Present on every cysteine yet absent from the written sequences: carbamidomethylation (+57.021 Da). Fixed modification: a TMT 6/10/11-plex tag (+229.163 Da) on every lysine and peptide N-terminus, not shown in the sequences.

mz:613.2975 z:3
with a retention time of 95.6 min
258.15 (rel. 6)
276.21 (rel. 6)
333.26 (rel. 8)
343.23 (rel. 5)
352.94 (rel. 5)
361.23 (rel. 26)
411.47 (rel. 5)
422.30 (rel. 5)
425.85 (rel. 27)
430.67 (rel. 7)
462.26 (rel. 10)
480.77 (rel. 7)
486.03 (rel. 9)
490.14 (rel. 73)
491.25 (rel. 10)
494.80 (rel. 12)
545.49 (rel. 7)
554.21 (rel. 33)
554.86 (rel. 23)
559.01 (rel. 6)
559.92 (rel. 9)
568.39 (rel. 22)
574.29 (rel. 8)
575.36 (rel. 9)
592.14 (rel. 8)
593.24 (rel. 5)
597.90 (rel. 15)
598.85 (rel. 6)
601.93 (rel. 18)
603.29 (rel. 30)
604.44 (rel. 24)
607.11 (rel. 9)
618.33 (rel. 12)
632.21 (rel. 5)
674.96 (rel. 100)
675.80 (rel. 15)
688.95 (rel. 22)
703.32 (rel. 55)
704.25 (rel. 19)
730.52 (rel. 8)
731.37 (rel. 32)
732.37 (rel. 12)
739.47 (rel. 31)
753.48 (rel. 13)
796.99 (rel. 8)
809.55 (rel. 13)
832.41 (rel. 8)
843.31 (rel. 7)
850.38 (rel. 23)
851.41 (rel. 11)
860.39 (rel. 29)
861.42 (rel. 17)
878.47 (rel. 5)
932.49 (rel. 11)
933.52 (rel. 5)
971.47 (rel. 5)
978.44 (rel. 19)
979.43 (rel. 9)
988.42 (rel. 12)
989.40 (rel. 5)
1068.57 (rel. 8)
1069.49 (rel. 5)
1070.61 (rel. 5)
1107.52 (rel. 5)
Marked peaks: 343.23 is y3-H2O, 361.23 is y3, 425.85 is b5++, 430.67 is y7++, 480.77 is b6-H2O++, 490.14 is y4, 491.25 is y4 iso1, 494.80 is y8++, 554.21 is b7++, 568.39 is y9++, 574.29 is b3, 603.29 is y5, 618.33 is b8++, 674.96 is b9++, 703.32 is b4, 704.25 is b4 iso1, 730.52 is b10-H2O++, 731.37 is y6, 732.37 is y6 iso1, 739.47 is b10++, 796.99 is b11++, 850.38 is b5, 851.41 is b5 iso1, 860.39 is y7, 861.42 is y7 iso1, 971.47 is y8-NH3, 978.44 is b6, 979.43 is b6 iso1, 988.42 is y8, 989.40 is y8 iso1, 1107.52 is b7
Call: SEQEFQEQLES[Formyl]AR (0.85); else other (0.15)
Modified residues: formylation on S11
Molecular formula: C74[13C]4H121N20[15N]O30
Theoretical neutral mass: 1836.8693 Da
Precursor mass error: +0.8 ppm
Matched intensity: 68%
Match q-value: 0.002
Protein match: Methylcrotonoyl-CoA carboxylase subunit alpha, mitochondrial (MCCC1, Q96RQ3)
Organism: Homo sapiens
Measured neutral mass: 1836.871 Da
Order taken from the database: S1-Q3, A12-R13

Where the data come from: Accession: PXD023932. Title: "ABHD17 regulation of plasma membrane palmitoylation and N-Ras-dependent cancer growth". The sample was prepared from Homo sapiens. Experimental condition: strain: OCI-AML3; material: cells. Digestion was done with trypsin. MS2 fragmentation method: CID. MS2 resolution: low (0.5 m/z tolerance).